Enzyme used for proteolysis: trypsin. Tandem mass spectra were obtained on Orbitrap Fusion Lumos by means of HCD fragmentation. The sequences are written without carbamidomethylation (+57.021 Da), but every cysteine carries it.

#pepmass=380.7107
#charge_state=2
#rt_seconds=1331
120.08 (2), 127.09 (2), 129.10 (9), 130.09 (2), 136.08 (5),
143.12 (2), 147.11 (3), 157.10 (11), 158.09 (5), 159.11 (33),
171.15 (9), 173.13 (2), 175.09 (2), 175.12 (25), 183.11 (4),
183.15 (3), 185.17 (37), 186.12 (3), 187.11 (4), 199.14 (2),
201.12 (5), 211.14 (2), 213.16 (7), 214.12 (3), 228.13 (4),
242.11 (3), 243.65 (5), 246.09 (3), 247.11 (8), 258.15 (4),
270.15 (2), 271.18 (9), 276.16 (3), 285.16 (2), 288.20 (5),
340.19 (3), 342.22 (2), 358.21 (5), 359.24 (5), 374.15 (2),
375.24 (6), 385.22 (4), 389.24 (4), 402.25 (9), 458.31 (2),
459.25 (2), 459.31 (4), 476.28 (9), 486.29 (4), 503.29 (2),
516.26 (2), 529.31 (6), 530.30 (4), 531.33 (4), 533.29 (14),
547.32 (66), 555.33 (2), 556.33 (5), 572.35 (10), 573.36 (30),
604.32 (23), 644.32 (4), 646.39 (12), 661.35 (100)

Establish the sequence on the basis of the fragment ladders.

Converting the precursor at m/z 380.7107 (2+) to neutral mass gives 759.407 Da.

The y ions, taken from the C-terminus, build up from water plus a proton (19.018):
y1 175.12: +156.10 = R
y2 288.20: +113.08 = L/I
y3 402.25: +114.05 = N
y4 533.29: +131.04 = M
y5 604.32: +71.03 = A
y6 661.35: +57.03 = G
Between the last y ion and the whole peptide (MH+): 99.06 = V

Reading the b ions from the N-terminus, with a proton (1.007) as the start:
b ion 157.10: +156.09 = a mass that would fit R, or G + V
b ion 228.13: +71.03 = A

Match: VGAMNLR, calculated mass 759.406 Da. The steps do not tell L from I, so the letters chosen there are not shown by the ladders.

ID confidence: very strong, 99%
Ion assignments:
| m/z | ion |
|---|---|
| 129.10 | a_2 |
| 157.10 | b_2 |
| 158.09 | y_1-17 |
| 175.12 | y_1 |
| 228.13 | b_3 |
| 271.18 | y_2-17 |
| 288.20 | y_2 |
| 374.15 | internal GAMN |
| 385.22 | y_3-17 |
| 402.25 | y_3 |
| 516.26 | y_4-17 |
| 533.29 | y_4 |
| 604.32 | y_5 |
| 644.32 | y_6-17 |
| 661.35 | y_6 |
Likely interfering peptide: LVATSLR [z=2] - b_2 213.16, y_3 375.24, y_4 476.28, y_5 547.32, y_6 646.39